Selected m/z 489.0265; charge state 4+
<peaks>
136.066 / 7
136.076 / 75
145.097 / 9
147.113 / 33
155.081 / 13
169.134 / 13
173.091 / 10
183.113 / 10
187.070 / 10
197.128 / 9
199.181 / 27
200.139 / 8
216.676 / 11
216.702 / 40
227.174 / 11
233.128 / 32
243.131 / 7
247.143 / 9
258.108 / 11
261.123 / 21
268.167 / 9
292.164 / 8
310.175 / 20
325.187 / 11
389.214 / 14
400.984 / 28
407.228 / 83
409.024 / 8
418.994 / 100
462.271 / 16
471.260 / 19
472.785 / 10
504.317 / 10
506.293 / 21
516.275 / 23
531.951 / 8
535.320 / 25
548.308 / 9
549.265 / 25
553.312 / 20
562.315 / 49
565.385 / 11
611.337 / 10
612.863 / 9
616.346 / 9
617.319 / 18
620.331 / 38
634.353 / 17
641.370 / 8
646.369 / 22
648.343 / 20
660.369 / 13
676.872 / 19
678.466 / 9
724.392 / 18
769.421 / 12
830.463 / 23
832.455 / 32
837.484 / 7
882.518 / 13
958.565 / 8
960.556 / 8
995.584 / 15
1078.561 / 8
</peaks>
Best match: KYGEALGIKYPVQVPYK
Conf.: 99%
Explained intensity: 44% | Stretches of unproven order: K1-Y2, G3-A5, G7-I8, P11-V12
Identified fragments: 136.076 -> Imm-Y; 147.113 -> y1; 258.108 -> GEA internal; 292.164 -> b2; 310.175 -> y2; 325.187 -> PVQ internal; 389.214 -> y3-H2O; 407.228 -> y3; 462.271 -> GIKY internal; 506.293 -> y4; 549.265 -> b5; 553.312 -> b10-H2O++; 562.315 -> b10++; 617.319 -> y5-NH3; 634.353 -> y5; 646.369 -> y11++; 660.369 -> b12++; 724.392 -> b13++; 830.463 -> y7; 832.455 -> b8; 960.556 -> b9

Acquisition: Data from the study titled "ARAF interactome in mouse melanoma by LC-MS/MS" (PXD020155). The sample originates from Mus musculus. Conditions of this sample: strain: NRAS-mutated mouse melanoma cells; material: cultured melanoma cells; medium: HAM F-12 with 10% fetal bovine serum; extract: anti-ARAF immunoprecipitation, on-bead tryptic digest. The peptides come from proteins digested with trypsin. Acquired on Q Exactive HF-X with HCD.